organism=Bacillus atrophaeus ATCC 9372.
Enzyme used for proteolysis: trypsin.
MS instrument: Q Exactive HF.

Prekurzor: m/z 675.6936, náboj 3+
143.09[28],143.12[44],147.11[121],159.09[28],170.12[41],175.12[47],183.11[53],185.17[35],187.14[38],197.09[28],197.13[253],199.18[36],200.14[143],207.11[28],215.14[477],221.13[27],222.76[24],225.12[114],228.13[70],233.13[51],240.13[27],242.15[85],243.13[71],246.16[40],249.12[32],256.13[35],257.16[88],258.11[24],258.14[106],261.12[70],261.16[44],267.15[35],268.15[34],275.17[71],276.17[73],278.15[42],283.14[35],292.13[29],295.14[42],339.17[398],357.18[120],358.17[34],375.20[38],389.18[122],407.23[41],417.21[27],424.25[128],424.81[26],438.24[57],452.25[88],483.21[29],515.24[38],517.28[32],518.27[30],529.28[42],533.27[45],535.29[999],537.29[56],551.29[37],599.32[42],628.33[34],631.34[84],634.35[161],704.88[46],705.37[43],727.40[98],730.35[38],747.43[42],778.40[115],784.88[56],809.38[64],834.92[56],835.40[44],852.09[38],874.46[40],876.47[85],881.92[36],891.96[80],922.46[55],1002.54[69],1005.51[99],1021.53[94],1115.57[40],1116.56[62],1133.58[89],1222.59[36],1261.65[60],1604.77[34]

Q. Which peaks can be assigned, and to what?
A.
147.11  y1+
275.17  y2+
438.24  y3+
535.29  y4+
268.15  y4++
634.35  y5+
747.43  y6+
876.47  y7+
1005.51  y8+
1133.58  y9+
1261.65  y10+
631.34  y10++
704.88  y11++
778.40  y12++
891.96  y14++
243.13  b2+
357.18  b3+
257.16  y2-H2O+
258.14  y2-NH3+
517.28  y4-H2O+
518.27  y4-NH3+
1115.57  y9-H2O+
1116.56  y9-NH3+
225.12  b2-H2O+
339.17  b3-H2O+
452.25  b4-H2O+
599.32  b5-H2O+
874.46  b7-H2O+
1002.54  b8-H2O+
215.14  a2+
197.13  int VP
200.14  int IN-CO
228.13  int IN
233.13  int PY-CO
261.12  int PY
261.16  int IF
276.17  int FK
292.13  int YQ
375.20  int NIF
389.18  int PYQ
515.24  int KQEE
533.27  int FKQE

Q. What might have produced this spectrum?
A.
1. EINIFFKQEELVPYQK: 0.99

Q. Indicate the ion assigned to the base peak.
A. Peak at m/z 535.29, assigned y4+: the last 4 residues (PYQK), charge 1+.